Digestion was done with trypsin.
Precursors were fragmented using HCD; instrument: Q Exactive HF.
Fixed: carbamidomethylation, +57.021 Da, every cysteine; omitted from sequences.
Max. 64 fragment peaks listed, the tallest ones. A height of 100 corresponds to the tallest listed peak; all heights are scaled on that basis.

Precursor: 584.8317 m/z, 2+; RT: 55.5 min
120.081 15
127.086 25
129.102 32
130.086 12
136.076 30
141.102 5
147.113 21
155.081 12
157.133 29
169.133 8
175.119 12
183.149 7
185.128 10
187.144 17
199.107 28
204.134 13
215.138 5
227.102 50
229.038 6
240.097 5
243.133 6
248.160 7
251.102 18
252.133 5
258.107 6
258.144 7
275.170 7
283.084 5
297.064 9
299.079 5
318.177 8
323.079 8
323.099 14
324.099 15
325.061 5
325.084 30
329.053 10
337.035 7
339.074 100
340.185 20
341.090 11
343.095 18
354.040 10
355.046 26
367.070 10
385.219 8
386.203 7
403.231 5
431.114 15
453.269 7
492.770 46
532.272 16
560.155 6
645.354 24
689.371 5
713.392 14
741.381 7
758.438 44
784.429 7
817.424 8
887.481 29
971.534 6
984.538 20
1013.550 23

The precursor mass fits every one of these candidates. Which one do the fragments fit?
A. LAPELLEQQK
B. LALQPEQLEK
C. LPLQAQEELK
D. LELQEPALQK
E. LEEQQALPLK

Option A, LAPELLEQQK. Matching the b and y ions to the spectrum gives 10 for A, 4 for B, 1 for C, 3 for D and 2 for E.

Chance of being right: 99%
Peak assignments: y8^2 (492.770), y6 (758.438), y1-H2O (129.102), a2 (157.133), y7 (887.481), y5 (645.354), y1 (147.113), y8 (984.538), internal-PEL (340.185), y4 (532.272), y1-NH3 (130.086), b2 (185.128), y3-H2O (385.219), y2-NH3 (258.144), y3-NH3 (386.203), y2 (275.170), internal-PELL (453.269), y3 (403.231)